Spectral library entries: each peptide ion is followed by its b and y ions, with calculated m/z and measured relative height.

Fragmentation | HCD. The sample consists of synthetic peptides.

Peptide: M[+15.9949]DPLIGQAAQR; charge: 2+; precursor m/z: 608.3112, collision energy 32
- 175.12 60 = y1+
- 263.07 270 = b2+
- 303.18 30 = y2+
- 360.12 130 = b3+
- 374.21 50 = y3+
- 473.21 180 = b4+
- 477.28 350 = y9++
- 573.31 80 = y5+
- 586.29 70 = b5+
- 630.33 1000 = y6+
- 743.42 510 = y7+
- 856.50 120 = y8+
- 953.55 450 = y9+
- 1068.58 30 = y10+

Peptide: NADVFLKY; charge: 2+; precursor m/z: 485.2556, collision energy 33
- 182.08 400 = y1+
- 186.09 770 = b2+
- 301.11 250 = b3+
- 310.18 1000 = y2+
- 400.18 100 = b4+
- 423.26 320 = y3+
- 547.25 40 = b5+
- 570.33 460 = y4+
- 669.40 220 = y5+
- 784.42 350 = y6+
- 855.46 120 = y7+

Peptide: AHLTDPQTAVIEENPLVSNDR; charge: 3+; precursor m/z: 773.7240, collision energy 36
- 175.12 380 = y1+
- 209.10 370 = b2+
- 290.15 30 = y2+
- 318.16 30 = b6++
- 322.19 190 = b3+
- 382.19 110 = b7++
- 400.72 100 = y7++
- 404.19 50 = y3+
- 423.24 80 = b4+
- 432.71 120 = b8++
- 468.23 110 = b9++
- 491.22 500 = y4+
- 517.77 40 = b10++
- 538.26 710 = b5+
- 590.29 410 = y5+
- 635.31 30 = b6+
- 703.37 200 = y6+
- 763.37 190 = b7+
- 800.43 1000 = y7+
- 864.42 100 = b8+
- 914.47 410 = y8+
- 935.46 430 = b9+
- 1034.53 390 = b10+
- 1043.51 310 = y9+
- 1147.61 40 = b11+
- 1172.55 340 = y10+
- 1276.65 30 = b12+
- 1285.64 300 = y11+
- 1384.71 90 = y12+

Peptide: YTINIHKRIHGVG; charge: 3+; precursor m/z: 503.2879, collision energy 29
- 175.11 30 = y2+
- 232.13 20 = y3+
- 265.12 170 = b2+
- 369.19 20 = y4+
- 452.27 110 = y8++
- 508.81 50 = y9++
- 565.83 270 = y10++
- 622.37 920 = y11++
- 638.37 60 = y6+
- 638.87 30 = b10++
- 667.38 50 = b11++
- 672.90 1000 = y12++
- 766.47 40 = y7+
- 903.53 70 = y8+

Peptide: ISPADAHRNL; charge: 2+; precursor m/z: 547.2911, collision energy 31
- 132.10 20 = y1+
- 201.12 80 = b2+
- 363.19 50 = y6++
- 398.71 70 = y7++
- 402.25 50 = y3+
- 424.72 20 = b8++
- 447.23 1000 = y8++
- 481.74 40 = b9++
- 490.75 270 = y9++
- 539.30 70 = y4+
- 610.34 150 = y5+
- 725.37 210 = y6+
- 796.41 180 = y7+
- 893.46 300 = y8+
- 980.49 50 = y9+

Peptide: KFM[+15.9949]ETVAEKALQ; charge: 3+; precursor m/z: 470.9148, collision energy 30
- 147.08 720 = y1+
- 212.11 20 = b3++
- 260.16 150 = y2+
- 276.17 30 = b2+
- 276.63 30 = b4++
- 327.15 180 = b5++
- 330.19 90 = y6++
- 331.20 30 = y3+
- 423.21 110 = b3+
- 459.29 280 = y4+
- 552.25 200 = b4+
- 576.29 140 = b10++
- 588.34 480 = y5+
- 632.83 90 = b11++
- 653.30 580 = b5+
- 659.37 1000 = y6+
- 752.36 160 = b6+
- 758.44 80 = y7+
- 952.44 50 = b8+